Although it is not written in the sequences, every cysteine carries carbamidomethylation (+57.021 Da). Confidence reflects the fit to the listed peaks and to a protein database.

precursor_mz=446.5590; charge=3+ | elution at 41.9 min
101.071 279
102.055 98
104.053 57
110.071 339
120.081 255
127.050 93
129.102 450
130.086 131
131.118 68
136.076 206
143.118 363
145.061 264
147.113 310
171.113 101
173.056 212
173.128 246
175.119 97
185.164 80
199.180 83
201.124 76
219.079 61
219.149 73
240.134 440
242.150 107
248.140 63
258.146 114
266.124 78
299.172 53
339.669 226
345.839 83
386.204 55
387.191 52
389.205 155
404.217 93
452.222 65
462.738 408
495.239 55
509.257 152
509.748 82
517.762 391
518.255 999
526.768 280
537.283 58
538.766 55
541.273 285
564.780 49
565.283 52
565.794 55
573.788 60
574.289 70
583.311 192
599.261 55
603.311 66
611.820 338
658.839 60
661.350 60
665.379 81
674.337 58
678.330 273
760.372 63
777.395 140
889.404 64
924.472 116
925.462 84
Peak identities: 147.113 y1 +K | 404.217 y3 +QE | 541.273 y4 +H | 678.330 y5 +H | 339.669 y5^2 | 777.395 y6 +V | 389.205 y6^2 | 924.472 y7 +F | 462.738 y7^2 | 526.768 y8^2 +Q | 583.311 y9^2 +L | 611.820 y10^2 +G | 173.056 b2 +N[Deamidated]G | 129.102 y1-H2O | 130.086 y1-NH3 | 386.204 y3-H2O | 387.191 y3-NH3 | 760.372 y6-NH3 | 517.762 y8-H2O^2 | 518.255 y8-NH3^2 | 603.311 y10-NH3^2 | 145.061 a2 | 258.146 a3 | 143.118 int. GL-CO | 171.113 int. GL | 242.150 int. LQ | 266.124 int. HQ | 299.172 int. GLQ | 101.071 imm. Q | 102.055 imm. E | 110.071 imm. H | 120.081 imm. F
Likeliest peptide: N[Deamidated]GLQFVHHQEK
Est. probability: 99%
PTMs: deamidation on N1
Molecular formula: C59H88N18O18
Calculated monoisotopic mass: 1336.6524 Da
Error: +2.1 ppm
Explained intensity: 71%
Bonds covered: 9 of 10
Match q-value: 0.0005
Protein: Ribosomal protein L11 methyltransferase (prmA, A0AB37M4S3)
Measured neutral mass: 1336.655 Da
Order taken from the database: Q9-E10

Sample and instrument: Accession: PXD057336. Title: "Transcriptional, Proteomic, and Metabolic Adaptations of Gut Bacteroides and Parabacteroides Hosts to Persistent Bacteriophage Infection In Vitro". Peptides were generated by digestion with trypsin. The mass spectrometer used was Orbitrap Exploris 480, with HCD as the fragmentation method.